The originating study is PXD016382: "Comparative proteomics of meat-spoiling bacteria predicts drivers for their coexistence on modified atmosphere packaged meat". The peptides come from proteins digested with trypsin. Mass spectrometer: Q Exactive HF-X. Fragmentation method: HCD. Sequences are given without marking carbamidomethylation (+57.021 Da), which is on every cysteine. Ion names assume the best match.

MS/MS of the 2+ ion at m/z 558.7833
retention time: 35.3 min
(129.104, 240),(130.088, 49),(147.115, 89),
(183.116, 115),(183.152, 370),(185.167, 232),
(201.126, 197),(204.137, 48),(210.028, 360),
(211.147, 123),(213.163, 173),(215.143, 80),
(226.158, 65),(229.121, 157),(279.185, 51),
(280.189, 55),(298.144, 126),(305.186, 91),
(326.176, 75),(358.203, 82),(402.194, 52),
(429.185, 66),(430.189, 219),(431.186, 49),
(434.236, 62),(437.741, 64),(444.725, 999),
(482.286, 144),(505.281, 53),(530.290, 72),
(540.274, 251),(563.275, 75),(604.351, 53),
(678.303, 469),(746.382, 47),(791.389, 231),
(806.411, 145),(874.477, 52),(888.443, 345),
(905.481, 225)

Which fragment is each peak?
y1 +K (147.115) | y2 +G (204.137) | y3 +T (305.186) | y5 +EE (563.275) | y6 +D (678.303) | y7 +I (791.389) | y8 +P (888.443) | y8++ (444.725) | b2 +LD (229.121) | b3 +P (326.176) | y1-H2O (129.104) | y1-NH3 (130.088) | a2 (201.126) | internal-PI-CO (183.152) | internal-PI (211.147)

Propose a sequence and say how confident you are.
  LDPIDEETGK, confident
Likely also present: VIVSDVAGTTR, charge 2, m/z 559.32; its peaks: b2 (213.163) | y5 (505.281) | y6 (604.351) | y8 (806.411) | y9 (905.481)